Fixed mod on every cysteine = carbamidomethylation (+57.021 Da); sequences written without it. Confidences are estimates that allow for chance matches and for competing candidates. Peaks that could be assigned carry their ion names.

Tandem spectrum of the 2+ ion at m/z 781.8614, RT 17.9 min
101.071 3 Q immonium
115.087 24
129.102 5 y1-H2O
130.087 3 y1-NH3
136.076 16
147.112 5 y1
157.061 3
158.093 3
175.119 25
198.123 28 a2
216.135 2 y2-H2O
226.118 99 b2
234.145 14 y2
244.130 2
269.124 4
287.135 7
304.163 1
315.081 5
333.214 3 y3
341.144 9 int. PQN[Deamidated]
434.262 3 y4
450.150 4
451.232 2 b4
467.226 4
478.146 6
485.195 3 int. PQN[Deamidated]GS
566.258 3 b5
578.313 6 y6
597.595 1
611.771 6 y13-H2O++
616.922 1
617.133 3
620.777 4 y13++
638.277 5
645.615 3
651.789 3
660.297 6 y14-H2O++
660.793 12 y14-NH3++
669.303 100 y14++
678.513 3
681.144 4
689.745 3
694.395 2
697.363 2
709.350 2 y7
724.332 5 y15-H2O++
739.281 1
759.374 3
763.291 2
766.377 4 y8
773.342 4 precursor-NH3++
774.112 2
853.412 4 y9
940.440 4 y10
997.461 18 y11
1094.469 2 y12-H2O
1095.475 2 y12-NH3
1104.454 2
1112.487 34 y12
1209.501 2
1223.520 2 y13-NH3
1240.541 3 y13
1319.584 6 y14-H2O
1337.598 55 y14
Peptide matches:
1. PQPQN[Deamidated]GSSGMGSTVSK (confident, 99%)
PTMs: deamidation on N5; Molecular formula: C62H103N19O26S; Calculated monoisotopic mass: 1561.7042 Da; Matched intensity: 76%; Backbone bonds with an ion: 13 of 15; Protein: Replication protein A 70 kDa DNA-binding subunit (RPA1, P27694); Taxon: Homo sapiens; Observed mass: 1561.708 Da; Order not shown by the fragments: P1-Q2, G11-S12

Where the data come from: This sample is of Homo sapiens origin. Recorded for this sample: tag: FLAG. Protein digestion was performed with trypsin. For these spectra the fragmentation method was HCD.